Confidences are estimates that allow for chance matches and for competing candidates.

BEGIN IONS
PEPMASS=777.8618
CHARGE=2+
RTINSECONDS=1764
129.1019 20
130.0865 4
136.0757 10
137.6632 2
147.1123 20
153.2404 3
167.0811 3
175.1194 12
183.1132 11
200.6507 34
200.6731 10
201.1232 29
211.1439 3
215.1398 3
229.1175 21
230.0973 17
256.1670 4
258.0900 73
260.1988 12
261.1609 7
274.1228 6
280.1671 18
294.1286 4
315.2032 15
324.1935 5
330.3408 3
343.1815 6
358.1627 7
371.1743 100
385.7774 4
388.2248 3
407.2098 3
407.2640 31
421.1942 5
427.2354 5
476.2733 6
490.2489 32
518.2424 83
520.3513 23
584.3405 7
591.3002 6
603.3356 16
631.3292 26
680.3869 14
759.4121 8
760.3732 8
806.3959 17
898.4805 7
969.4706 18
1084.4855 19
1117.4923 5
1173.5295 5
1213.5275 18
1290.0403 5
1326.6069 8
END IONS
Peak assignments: y1 147.11 | y2 260.20 | y4 476.27 | y5 591.30 | y7 806.40 | y8 969.47 | y9 1084.49 | y10 1213.53 | y11 1326.61 | b2 229.12 | y1-H2O 129.10 | y1-NH3 130.09 | b3-H2O 324.19 | a2 201.12 | int(LED) 358.16 | Y immonium 136.08
Proposed sequence: EVLEDYSQDSEIK (prob. 0.99)
Modified residues: none
Elemental formula: C66H103N15O28
Calculated monoisotopic mass: 1553.7097 Da
Mass error: -0.4 ppm
Matched intensity: 26%
Bond coverage: 9 of 12
Source protein: Dynamin-like GTPase OPA1, mitochondrial (413438, A0A7M7IH74)
Neutral mass: 1553.709 Da

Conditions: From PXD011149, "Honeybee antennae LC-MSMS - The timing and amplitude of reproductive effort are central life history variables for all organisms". This sample is of Apis mellifera origin. The protease used was trypsin. Recorded on Q Exactive.